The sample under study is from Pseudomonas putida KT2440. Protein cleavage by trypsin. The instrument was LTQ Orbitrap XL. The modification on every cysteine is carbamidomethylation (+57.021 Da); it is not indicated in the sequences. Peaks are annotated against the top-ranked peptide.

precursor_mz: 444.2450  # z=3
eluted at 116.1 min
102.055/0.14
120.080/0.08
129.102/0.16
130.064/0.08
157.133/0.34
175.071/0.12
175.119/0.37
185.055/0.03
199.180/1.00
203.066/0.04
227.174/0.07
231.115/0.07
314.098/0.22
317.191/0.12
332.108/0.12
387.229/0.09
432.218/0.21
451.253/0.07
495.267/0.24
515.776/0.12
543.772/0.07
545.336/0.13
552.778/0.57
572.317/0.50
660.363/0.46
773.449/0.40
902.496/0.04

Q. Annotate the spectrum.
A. y1 at 175.119, y4 at 545.336, y5 at 660.363, y6 at 773.449, y6^2 at 387.229, y7 at 902.496, y8^2 at 495.267, y9^2 at 552.778, b2 at 227.174, y9-H2O^2 at 543.772, a2 at 199.180, internal DS-CO at 175.071, internal DS-H2O at 185.055, internal DS at 203.066, internal DSE-H2O at 314.098, internal DSE at 332.108, Imm-E at 102.055

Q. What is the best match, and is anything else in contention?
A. LIDSELDELKR
Estimated probability: 99%
Also possible: none

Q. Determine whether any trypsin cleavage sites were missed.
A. 1 skipped, after K10.

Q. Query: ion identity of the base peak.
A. The ion a2 gives the peak at m/z 199.180; it corresponds to the first 2 residues (LI), charge 1+, minus CO.

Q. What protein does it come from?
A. Processin peptidase (PP_5112, Q88CR8), residues 409 to 419.

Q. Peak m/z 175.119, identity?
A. It is y1 at m/z 175.119: the last residue (R), charge 1+.